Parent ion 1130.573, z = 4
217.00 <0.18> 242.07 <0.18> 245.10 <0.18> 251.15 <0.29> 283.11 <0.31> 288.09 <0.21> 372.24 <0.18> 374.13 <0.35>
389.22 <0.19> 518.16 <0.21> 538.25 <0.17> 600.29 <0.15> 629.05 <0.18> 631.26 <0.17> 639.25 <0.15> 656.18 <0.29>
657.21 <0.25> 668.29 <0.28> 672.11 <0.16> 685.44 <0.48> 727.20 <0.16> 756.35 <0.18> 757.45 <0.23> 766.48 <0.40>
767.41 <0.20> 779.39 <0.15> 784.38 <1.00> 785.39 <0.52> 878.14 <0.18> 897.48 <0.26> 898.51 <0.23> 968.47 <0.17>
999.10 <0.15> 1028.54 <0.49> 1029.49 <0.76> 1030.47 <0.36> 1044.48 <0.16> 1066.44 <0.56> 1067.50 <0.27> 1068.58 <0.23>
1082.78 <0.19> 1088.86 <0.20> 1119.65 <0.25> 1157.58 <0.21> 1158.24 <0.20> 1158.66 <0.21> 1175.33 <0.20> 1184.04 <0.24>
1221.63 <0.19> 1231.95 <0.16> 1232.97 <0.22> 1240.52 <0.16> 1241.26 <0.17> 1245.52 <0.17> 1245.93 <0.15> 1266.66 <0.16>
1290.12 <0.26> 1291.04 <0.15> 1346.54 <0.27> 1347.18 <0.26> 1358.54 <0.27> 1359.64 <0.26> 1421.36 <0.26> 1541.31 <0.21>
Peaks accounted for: 251.15 b2+, 538.25 b5+, 685.44 b6+, 756.35 a7+, 784.38 b7+, 785.39 b7+ M+1, 1029.49 y8+, 1030.47 y8+ M+1, 1066.44 b10+, 1067.50 b10+ M+1, 1119.65 y18++ or y27+++, 1157.58 y9+, 1184.04 y19++, 1240.52 y20++, 1290.12 y21++, 1346.54 y22++, 1358.54 y11+, 1359.64 y11+ M+1
Candidate: LHTDAFVPGQPFELQFLVLENEYQVFVNSKPIC[Carbamidomethyl]Q[Deamidated]FAHR
Probability: 0.50
Lower-ranked matches: LHTDAFVPGQPFELQFLVLENEYQVFVN[Deamidated]SKPIC[Carbamidomethyl]QFAHR [0.20]; LHTDAFVPGQPFELQFLVLEN[Deamidated]EYQVFVNSKPIC[Carbamidomethyl]QFAHR [0.05]

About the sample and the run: The protease here was trypsin. Dissociation method: HCD. Fragment masses are of low resolution, good to about 0.5 m/z.